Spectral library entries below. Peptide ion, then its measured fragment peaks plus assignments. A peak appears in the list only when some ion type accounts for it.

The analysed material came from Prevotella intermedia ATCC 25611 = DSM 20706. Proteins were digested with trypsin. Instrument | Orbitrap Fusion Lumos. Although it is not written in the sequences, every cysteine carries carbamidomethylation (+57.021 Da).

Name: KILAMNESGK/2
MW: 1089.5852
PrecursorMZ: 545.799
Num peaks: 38
84.081 37 imm. K-NH3
86.097 9 imm. L/I
101.108 7 a1
102.055 2 imm. E
129.103 100 y1-H2O
130.087 3 y1-NH3
147.114 7 y1
186.124 2 y2-H2O
199.182 4 IL-CO internal
204.135 7 y2
214.193 5 a2
224.177 5 b2-H2O
225.161 5 b2-NH3
227.177 2 IL internal
242.188 10 b2
244.094 1 NE internal
291.168 12 y3
298.214 2 ILA internal
317.130 1 AMN internal
327.278 3 a3
337.263 4 b3-H2O
338.245 2 b3-NH3
355.273 5 b3
375.136 2 MNE internal
420.213 6 y4
426.311 3 b4
446.173 1 AMNE internal
517.227 1 y5-NH3
534.256 11 y5
537.291 10 precursor-NH3²⁺
648.273 2 y6-NH3
665.297 19 y6
736.335 36 y7
800.442 2 b7
831.407 3 y8-H2O
832.399 3 y8-NH3
849.420 96 y8
962.504 31 y9
How sure: almost certain, 99%

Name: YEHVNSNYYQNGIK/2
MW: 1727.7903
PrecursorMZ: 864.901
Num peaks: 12
110.071 37 imm. H
129.102 14 y1-H2O
136.075 14 imm. Y
209.140 18 HV-CO internal
237.134 15 HV internal
430.172 100 b3
431.261 18 y4
529.242 31 b4
718.850 32 y12²⁺
722.382 17 y6
1086.519 27 y9
1200.559 77 y10
How sure: almost certain, 99%

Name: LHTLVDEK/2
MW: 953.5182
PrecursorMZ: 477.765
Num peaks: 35
84.080 11 imm. K-NH3
86.096 13 imm. L/I
102.055 4 imm. E
110.071 29 imm. H
129.102 31 y1-H2O
130.086 13 y1-NH3
147.113 25 y1
187.144 6 TL-CO internal
215.139 12 TL internal
223.155 26 a2
239.114 11 HT internal
245.077 3 DE internal
251.150 100 b2
258.145 59 y2-H2O
276.155 56 y2
314.207 3 TLV internal
334.187 7 b3-H2O
352.198 18 b3
373.172 3 y3-H2O
391.182 20 y3
412.219 21 y7-H2O²⁺
421.224 26 y7²⁺
429.234 6 TLVD internal
447.271 3 b4-H2O
451.266 3 HTLV internal
465.282 4 b4
468.761 10 precursor-H2O²⁺
490.250 13 y4
564.350 3 b5
603.334 12 y5
661.366 12 b6-H2O
679.377 6 b6
686.371 5 y6-H2O
704.381 54 y6
841.440 3 y7
How sure: almost certain, 99%